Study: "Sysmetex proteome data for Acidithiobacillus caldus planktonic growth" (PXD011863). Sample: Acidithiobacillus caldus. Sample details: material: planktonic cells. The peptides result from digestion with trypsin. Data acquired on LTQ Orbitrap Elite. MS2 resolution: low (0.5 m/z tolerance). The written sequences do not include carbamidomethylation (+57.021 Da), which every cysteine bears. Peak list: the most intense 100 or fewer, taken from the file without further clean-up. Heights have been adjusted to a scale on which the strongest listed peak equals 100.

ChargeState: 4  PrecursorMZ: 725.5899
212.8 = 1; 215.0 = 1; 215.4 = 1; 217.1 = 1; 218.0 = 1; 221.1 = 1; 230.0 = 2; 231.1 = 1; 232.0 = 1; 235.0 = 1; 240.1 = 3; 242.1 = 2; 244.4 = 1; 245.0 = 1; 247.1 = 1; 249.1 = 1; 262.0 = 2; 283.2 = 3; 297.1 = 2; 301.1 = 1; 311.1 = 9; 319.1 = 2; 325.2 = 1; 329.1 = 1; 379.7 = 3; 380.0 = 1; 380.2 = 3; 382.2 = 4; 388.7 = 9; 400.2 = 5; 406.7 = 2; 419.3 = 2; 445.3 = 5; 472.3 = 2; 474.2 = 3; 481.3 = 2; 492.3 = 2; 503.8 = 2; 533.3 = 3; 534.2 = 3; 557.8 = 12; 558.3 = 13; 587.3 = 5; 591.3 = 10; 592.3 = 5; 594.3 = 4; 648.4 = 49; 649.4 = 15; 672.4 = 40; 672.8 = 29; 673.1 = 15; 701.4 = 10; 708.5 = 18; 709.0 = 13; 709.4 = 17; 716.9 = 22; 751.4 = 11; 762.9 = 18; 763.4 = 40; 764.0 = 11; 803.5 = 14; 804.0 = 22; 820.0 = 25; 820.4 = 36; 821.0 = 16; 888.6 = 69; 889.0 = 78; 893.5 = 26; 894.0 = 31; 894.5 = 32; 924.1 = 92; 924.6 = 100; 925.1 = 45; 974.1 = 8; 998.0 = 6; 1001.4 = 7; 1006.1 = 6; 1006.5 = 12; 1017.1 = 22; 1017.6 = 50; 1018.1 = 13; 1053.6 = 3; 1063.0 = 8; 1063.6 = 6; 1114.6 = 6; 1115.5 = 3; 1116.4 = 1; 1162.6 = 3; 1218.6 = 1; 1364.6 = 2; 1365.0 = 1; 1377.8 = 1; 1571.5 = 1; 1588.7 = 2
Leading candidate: NVMEQVADNLFNPDPYYIQGGDMIR
Reliability: confident, 99%
Mods: none
Elemental formula: C127H191N33O41S2
Share of listed intensity explained: 27%
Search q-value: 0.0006
Order not shown by the fragments: N1-E4, Q5-V6, A7-N9, P13-Y16, D22-R25
What each peak is:
* 388.7 = y7 2+
* 445.3 = y8 2+
* 474.2 = b4
* 534.2 = y4
* 557.8 = b10 2+
* 591.3 = y5
* 592.3 = y5 iso1
* 648.4 = y6
* 649.4 = y6 iso1
* 701.4 = b6
* 762.9 = y13 2+
* 820.0 = y14 2+
* 893.5 = y15 2+
* 924.6 = b16 2+
* 998.0 = y17-H2O 2+
* 1001.4 = b9
* 1006.1 = b17 2+
* 1053.6 = b18-H2O 2+
* 1114.6 = b10
* 1115.5 = b10 iso1